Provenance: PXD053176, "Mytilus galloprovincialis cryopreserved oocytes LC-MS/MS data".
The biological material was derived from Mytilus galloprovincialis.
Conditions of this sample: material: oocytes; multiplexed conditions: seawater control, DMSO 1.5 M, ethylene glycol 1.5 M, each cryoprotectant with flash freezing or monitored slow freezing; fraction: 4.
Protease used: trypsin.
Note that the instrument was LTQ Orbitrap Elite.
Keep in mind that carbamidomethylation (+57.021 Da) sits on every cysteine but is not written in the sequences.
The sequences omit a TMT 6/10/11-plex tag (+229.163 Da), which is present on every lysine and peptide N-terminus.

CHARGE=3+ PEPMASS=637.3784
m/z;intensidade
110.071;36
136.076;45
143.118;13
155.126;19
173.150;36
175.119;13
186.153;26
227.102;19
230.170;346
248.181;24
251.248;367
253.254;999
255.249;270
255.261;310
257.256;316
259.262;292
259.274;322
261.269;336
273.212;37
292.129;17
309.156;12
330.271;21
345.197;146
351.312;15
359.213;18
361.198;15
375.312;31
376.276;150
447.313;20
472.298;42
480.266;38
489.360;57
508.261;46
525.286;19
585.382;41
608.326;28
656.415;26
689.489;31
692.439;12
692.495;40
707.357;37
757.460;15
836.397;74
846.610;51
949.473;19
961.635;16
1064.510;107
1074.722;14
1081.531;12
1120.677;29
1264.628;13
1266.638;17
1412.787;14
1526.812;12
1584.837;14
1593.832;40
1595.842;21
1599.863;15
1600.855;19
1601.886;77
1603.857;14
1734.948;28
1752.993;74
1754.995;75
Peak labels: y1 = 376.276, y2 = 489.360, y3 = 846.610, y4 = 961.635, y5 = 1074.722, b1 = 345.197, b2 = 508.261, b4 = 707.357, b5 = 836.397, b6 = 949.473, b7 = 1064.510, a2 = 480.266, a3 = 608.326, imm(Y) = 136.076, whole tag = 230.170
Assignment: DYQAELDKIK (almost certain)
PTMs: only the fixed ones
Formula: C78[13C]12H147N16[15N]3O25
Calculated mass: 1909.1129 Da
Mass error: +0.2 ppm
Bonds covered: 8 of 9
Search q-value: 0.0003
Protein: DNA replication licensing factor MCM7 (MCM7, A0A8B6GN57)
Taxon: Mytilus galloprovincialis
Observed mass: 1909.113 Da
Residues whose order the peaks leave open: Q3-A4